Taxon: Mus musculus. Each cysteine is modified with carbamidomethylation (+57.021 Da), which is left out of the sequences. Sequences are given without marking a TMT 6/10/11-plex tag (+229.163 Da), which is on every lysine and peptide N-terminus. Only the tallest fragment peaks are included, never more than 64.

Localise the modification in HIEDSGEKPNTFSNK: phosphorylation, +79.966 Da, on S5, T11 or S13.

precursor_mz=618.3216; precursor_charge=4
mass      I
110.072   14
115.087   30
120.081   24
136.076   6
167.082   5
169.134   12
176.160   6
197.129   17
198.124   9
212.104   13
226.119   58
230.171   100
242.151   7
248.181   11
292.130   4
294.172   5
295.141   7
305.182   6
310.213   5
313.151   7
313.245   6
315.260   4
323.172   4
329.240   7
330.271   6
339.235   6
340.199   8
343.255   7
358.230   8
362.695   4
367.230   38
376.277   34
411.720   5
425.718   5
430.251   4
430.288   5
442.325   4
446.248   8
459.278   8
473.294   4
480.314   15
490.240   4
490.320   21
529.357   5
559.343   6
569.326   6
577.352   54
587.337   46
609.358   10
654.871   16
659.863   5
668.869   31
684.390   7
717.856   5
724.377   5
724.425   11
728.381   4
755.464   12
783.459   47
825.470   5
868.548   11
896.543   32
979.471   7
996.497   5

What is seen for b8++ at 717.856 and y5+ at 825.470 fits S5 and does not fit T11. The ion evidence from y3+ at 577.352, b8++ at 717.856 and y4+ at 724.425 matches a modified S5 and not a modification on S13. The site is S5, that is, HIEDS(ph)GEKPNTFSNK.

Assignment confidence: 0.99
Labelled peaks:
mz,ion
110.07,imm H
120.08,imm F
230.17,tag ion
295.14,internal-PNT-H2O
305.18,b3++
313.15,internal-PNT
339.24,a1+
362.70,b4++
367.23,b1+
376.28,y1+
425.72,b6-H3PO4++
473.29,y2-NH3+
480.31,b2+
490.24,b7-H3PO4++
490.32,y2+
559.34,y3-H2O+
577.35,y3+
609.36,b3+
668.87,b8-H3PO4++
717.86,b8++
724.38,b4+
724.43,y4+
825.47,y5+
979.47,b7-H3PO4+